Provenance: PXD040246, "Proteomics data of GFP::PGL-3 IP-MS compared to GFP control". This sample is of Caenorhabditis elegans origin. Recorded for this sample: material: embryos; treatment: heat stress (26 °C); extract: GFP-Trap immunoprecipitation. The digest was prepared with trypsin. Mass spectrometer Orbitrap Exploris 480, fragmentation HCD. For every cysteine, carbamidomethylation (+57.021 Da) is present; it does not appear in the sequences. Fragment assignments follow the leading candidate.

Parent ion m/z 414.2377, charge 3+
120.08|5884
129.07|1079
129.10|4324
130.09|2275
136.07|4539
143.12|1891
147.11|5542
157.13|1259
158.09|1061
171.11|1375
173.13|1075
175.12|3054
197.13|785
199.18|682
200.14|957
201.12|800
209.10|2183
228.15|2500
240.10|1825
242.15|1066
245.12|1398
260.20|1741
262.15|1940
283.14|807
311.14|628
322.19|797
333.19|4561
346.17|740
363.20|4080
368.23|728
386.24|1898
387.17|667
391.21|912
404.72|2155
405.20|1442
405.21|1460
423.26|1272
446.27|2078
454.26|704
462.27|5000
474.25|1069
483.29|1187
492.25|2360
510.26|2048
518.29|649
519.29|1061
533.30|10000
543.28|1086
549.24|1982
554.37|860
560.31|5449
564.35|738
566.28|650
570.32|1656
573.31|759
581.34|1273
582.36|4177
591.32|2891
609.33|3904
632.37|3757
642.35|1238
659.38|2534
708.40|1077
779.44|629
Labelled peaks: 175.12 (y1 +R), 262.15 (y2 +S), 363.20 (y3 +T), 462.27 (y4 +V), 533.30 (y5 +A), 632.37 (y6 +V), 209.10 (b2 +HA), 322.19 (b3 +L), 510.26 (b5 +ST), 609.33 (b6 +V), 708.40 (b7 +V), 779.44 (b8 +A), 158.09 (y1-NH3), 245.12 (y2-NH3), 346.17 (y3-NH3), 391.21 (b4-H2O), 492.25 (b5-H2O), 591.32 (b6-H2O), 581.34 (a6)
Candidate sequences:
- HALSTVVAVTSR (very high)
Matched intensity: 37% | Bonds covered: 9 of 11 | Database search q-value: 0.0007 | Source protein: TBC1 domain family member 23 (tbc-1, Q93534) | Protein's organism: Caenorhabditis elegans | Neutral mass: 1239.691 Da | Order not shown by the fragments: H1-A2, S4-T5